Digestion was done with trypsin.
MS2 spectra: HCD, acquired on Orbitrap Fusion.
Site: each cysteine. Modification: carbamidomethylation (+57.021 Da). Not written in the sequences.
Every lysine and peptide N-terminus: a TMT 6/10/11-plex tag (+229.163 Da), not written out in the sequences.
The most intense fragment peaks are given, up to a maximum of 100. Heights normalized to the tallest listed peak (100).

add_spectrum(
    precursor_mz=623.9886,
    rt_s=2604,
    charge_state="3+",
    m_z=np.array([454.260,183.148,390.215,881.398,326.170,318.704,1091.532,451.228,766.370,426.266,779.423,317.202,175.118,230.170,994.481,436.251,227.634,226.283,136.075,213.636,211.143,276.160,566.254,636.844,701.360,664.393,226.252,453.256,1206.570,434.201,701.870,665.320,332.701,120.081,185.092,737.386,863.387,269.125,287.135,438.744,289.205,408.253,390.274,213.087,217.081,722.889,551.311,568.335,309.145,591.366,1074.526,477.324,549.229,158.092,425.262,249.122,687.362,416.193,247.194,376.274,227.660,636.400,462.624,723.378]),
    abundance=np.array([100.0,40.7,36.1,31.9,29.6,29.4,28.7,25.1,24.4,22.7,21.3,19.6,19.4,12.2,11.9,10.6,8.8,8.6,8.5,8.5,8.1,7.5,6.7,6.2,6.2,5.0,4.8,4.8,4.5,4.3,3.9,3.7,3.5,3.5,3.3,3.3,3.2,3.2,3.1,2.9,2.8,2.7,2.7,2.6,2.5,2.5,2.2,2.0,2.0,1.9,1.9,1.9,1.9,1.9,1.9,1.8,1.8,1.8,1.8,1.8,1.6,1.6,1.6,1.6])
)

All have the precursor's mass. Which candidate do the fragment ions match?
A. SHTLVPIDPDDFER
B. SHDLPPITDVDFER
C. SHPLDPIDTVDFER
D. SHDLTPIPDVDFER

C
Per candidate, the matched b and y ions number 6 for A, 13 for B, 19 for C and 7 for D.

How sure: 99%
Marked peaks: 175.118 y1 +R, 451.228 y3 +FE, 566.254 y4 +D, 665.320 y5 +V, 766.370 y6 +T, 881.398 y7 +D, 994.481 y8 +I, 1091.532 y9 +P, 1206.570 y10 +D, 317.202 b1 +S, 454.260 b2 +H, 227.634 b2^2, 551.311 b3 +P, 276.160 b3^2, 664.393 b4 +L, 332.701 b4^2, 779.423 b5 +D, 390.215 b5^2, 438.744 b6^2 +P, 158.092 y1-NH3, 287.135 y2-NH3, 434.201 y3-NH3, 549.229 y4-NH3, 863.387 y7-H2O, 436.251 b2-H2O, 701.360 b11-H2O^2, 289.205 a1, 426.266 a2, 636.400 a4, 183.148 internal PL-CO, 185.092 internal DP-CO, 211.143 internal PL, 213.087 internal DP, 217.081 internal DT, 326.170 internal PLD, 120.081 imm(F), 230.170 cleaved tag